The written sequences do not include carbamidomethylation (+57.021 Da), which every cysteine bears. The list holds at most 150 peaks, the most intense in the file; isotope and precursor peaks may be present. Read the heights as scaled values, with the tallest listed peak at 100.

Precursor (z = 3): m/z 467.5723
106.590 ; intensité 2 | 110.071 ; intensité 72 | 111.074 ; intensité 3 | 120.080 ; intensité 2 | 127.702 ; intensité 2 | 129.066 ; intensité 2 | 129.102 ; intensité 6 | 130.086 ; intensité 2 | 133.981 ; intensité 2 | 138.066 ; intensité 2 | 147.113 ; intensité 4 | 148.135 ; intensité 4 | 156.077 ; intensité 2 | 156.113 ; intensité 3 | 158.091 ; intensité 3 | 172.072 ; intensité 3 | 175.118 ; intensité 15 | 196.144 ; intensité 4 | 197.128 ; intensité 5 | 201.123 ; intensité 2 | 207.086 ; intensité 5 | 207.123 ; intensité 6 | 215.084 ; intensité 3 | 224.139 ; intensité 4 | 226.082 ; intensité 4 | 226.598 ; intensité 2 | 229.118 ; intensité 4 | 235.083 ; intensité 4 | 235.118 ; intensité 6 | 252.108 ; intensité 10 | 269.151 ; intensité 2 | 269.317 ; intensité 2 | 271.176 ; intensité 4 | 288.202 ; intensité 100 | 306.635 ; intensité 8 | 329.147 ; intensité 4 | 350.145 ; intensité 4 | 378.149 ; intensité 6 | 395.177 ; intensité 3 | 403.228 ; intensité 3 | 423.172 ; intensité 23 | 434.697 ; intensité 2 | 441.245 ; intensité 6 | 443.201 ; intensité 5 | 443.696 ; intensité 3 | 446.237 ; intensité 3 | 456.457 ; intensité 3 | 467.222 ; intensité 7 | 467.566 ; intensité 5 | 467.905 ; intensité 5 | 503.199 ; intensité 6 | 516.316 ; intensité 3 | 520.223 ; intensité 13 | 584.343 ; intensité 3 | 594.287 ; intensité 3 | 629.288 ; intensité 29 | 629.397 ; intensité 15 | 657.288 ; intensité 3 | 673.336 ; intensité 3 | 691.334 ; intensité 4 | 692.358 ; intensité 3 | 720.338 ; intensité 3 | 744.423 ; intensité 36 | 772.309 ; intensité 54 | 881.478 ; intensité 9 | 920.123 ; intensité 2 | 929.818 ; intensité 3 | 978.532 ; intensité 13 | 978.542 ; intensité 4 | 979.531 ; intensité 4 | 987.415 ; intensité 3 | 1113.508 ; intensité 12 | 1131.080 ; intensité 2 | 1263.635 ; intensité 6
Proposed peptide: HNGNPHDLLDIR
Assignment confidence: 99%
Formula: C59H93N21O19 | Calculated monoisotopic mass: 1399.6957 Da | Bonds covered: 10 of 11 | Measured neutral mass: 1399.695 Da | Order not shown by the fragments: G3-N4
Identified fragments: 175.118 y1 +R | 288.202 y2 +I | 403.228 y3 +D | 516.316 y4 +L | 629.397 y5 +L | 744.423 y6 +D | 881.478 y7 +H | 441.245 y7++ | 978.532 y8 +P | 1263.635 y11 +NGN | 252.108 b2 +HN | 423.172 b4 +GN | 520.223 b5 +P | 657.288 b6 +H | 329.147 b6++ | 772.309 b7 +D | 443.201 b8++ +L | 1113.508 b10 +LD | 158.091 y1-NH3 | 271.176 y2-NH3 | 235.083 b2-NH3 | 503.199 b5-NH3 | 378.149 b7-NH3++ | 395.177 a4 | 629.288 a6 | 172.072 internal-NG | 201.123 internal-DL-CO | 207.123 internal-PH-CO | 229.118 internal-DL | 235.118 internal-PH | 350.145 internal-PHD | 691.334 internal-PHDLLD | 110.071 imm. H | 111.074 imm. H isotope | 979.531 y8 isotope

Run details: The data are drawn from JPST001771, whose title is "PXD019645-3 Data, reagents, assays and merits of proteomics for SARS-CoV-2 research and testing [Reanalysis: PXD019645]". The sample: material: cells. Digestion: trypsin. Source instrument: Orbitrap Fusion Lumos.